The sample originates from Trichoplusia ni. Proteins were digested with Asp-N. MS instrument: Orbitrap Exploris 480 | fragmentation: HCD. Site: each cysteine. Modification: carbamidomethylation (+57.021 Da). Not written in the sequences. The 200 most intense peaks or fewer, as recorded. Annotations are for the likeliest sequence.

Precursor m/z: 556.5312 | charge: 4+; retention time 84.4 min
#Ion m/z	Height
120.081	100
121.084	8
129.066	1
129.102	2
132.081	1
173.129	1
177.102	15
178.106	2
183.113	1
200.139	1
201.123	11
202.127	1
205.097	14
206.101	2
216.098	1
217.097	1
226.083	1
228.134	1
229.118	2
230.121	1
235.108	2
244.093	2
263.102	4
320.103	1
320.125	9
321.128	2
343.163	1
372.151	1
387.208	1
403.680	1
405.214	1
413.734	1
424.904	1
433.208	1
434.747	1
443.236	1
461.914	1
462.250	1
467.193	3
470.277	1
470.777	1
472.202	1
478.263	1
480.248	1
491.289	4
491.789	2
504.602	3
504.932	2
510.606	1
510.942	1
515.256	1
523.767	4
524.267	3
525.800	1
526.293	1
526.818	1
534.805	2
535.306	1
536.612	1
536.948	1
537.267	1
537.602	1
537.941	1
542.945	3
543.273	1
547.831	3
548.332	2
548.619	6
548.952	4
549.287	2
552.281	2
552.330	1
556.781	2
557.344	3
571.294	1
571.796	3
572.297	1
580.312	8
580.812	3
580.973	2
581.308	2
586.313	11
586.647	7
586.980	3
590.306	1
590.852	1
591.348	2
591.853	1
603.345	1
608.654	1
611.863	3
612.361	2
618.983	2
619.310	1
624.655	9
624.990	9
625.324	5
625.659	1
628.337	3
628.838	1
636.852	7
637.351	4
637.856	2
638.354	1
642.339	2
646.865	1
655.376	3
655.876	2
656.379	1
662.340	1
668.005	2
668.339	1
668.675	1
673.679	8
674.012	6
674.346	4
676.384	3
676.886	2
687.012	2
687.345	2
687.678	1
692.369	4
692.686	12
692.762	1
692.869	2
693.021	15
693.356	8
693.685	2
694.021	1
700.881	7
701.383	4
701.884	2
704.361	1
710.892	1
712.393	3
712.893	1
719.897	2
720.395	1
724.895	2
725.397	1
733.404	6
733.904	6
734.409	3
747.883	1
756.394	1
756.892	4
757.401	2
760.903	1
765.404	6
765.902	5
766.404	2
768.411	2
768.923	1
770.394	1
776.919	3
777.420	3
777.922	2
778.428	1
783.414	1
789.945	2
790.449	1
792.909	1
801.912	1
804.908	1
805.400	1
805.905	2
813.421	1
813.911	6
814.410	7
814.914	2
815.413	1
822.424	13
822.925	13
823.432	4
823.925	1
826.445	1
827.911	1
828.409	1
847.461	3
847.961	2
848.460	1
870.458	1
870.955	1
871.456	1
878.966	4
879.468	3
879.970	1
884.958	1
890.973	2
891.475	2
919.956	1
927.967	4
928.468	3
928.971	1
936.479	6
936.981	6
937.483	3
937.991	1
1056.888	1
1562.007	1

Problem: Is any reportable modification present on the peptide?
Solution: Nope.

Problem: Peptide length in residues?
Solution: It contains 19 residues.

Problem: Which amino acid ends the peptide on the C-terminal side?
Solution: That is cysteine (C).

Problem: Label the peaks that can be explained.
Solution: 480.25 y8++, 523.77 y9++ +S, 580.31 y10++ +L, 387.21 y10+++, 636.85 y11++ +L, 424.90 y11+++, 700.88 y12++ +Q, 765.40 y13++ +E, 510.61 y13+++, 822.42 y14++ +N, 548.62 y14+++, 878.97 y15++ +I, 586.31 y15+++, 936.48 y16++ +D, 624.66 y16+++, 673.68 y17+++ +F, 692.69 y18+++ +G, 205.10 b2 +FG, 467.19 b4 +FD, 515.26 y9-NH3++, 571.80 y10-NH3++, 628.34 y11-NH3++, 692.37 y12-NH3++, 756.39 y13-H2O++, 756.89 y13-NH3++, 813.42 y14-H2O++, 813.91 y14-NH3++, 870.46 y15-NH3++, 927.97 y16-NH3++, 177.10 a2, 552.28 precursor-NH3++++, 129.07 int GA, 173.13 int LS-CO, 183.11 int LS-H2O, 200.14 int IN-CO, 201.12 int LS, 216.10 int SGA, 226.08 int NE-H2O, 228.13 int IN, 229.12 int DI, 235.11 int FD-CO, 244.09 int NE, 263.10 int FD, 320.13 int GFD, 343.16 int DIN, 372.15 int NEQ, 433.21 int GFDI, 472.20 int DINE, 120.08 imm. F, 121.08 imm. F 13C, 178.11 a2 13C, 202.13 int LS 13C, 206.10 b2 13C, 230.12 int DI 13C, 321.13 int GFD 13C, 510.94 y13+++ 13C, 524.27 y9++ 13C, 548.95 y14+++ 13C, 549.29 y14+++ 13C2, 572.30 y10-NH3++ 13C, 580.81 y10++ 13C, 581.31 y10++ 13C2, 586.65 y15+++ 13C, 586.98 y15+++ 13C2, 624.99 y16+++ 13C, 625.32 y16+++ 13C2, 625.66 y16+++ 13C3, 628.84 y11-NH3++ 13C, 637.35 y11++ 13C, 637.86 y11++ 13C2, 638.35 y11++ 13C3, 674.01 y17+++ 13C, 674.35 y17+++ 13C2, 692.87 y12-NH3++ 13C, 693.02 y18+++ 13C, 693.36 y18+++ 13C2, 693.69 y18+++ 13C3, 701.38 y12++ 13C, 701.88 y12++ 13C2, 765.90 y13++ 13C, 766.40 y13++ 13C2, 814.41 y14-NH3++ 13C, 814.91 y14-NH3++ 13C2, 815.41 y14-NH3++ 13C3, 822.93 y14++ 13C, 823.43 y14++ 13C2, 870.96 y15-NH3++ 13C, 871.46 y15-NH3++ 13C2, 879.47 y15++ 13C, 879.97 y15++ 13C2, 928.47 y16-NH3++ 13C, 928.97 y16-NH3++ 13C2, 936.98 y16++ 13C, 937.48 y16++ 13C2, 937.99 y16++ 13C3

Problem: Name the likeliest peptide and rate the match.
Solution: FGFDINEQLLSSGARRPRC
Chance of being right: 0.99
Not ruled out: none